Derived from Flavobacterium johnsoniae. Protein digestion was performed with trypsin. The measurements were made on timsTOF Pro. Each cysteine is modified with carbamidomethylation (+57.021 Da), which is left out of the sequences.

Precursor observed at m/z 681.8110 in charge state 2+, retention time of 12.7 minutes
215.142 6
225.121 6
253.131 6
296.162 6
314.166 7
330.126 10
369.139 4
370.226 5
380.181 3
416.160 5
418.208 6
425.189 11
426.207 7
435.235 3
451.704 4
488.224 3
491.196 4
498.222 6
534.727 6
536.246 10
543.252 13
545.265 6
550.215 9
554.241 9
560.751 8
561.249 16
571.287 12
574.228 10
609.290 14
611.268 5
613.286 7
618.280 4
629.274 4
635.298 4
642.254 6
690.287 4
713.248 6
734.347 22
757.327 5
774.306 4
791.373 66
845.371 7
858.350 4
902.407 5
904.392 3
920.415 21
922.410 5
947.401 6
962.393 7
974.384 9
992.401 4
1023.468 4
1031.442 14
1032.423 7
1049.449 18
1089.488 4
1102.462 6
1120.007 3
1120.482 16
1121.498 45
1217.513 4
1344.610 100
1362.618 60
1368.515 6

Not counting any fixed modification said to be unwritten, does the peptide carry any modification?
No, none to report.

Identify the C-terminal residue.
Lysine, symbol K.

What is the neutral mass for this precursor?
Neutral mass = 2 × (m/z − 1.00728) = 1361.607 Da.

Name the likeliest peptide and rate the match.
EIAEEGYSHAEK (confident)

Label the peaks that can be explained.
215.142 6 a2
225.121 6 b2-H2O
253.131 6 none
296.162 6 b3-H2O
314.166 7 b3
330.126 10 none
369.139 4 none
370.226 5 none
380.181 3 none
416.160 5 none
418.208 6 none
425.189 11 none
426.207 7 none
435.235 3 none
451.704 4 y8-H2O++
488.224 3 none
491.196 4 none
498.222 6 none
534.727 6 none
536.246 10 none
543.252 13 none
545.265 6 none
550.215 9 none
554.241 9 b5-H2O
560.751 8 y10++
561.249 16 none
571.287 12 y5
574.228 10 none
609.290 14 none
611.268 5 b6-H2O
613.286 7 none
618.280 4 none
629.274 4 b6
635.298 4 none
642.254 6 none
690.287 4 none
713.248 6 none
734.347 22 y6
757.327 5 none
774.306 4 none
791.373 66 y7
845.371 7 none
858.350 4 none
902.407 5 y8-H2O
904.392 3 none
920.415 21 y8
922.410 5 none
947.401 6 none
962.393 7 none
974.384 9 none
992.401 4 none
1023.468 4 none
1031.442 14 y9-H2O
1032.423 7 y9-NH3
1049.449 18 y9
1089.488 4 none
1102.462 6 y10-H2O
1120.007 3 none
1120.482 16 y10
1121.498 45 none
1217.513 4 none
1344.610 100 none
1362.618 60 p
1368.515 6 none

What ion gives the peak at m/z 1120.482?
The ion at m/z 1120.482 is y10, corresponding to the last 10 residues (AEEGYSHAEK), charge 1+.

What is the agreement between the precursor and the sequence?
Expected m/z 681.8122; deviation -1.8 ppm.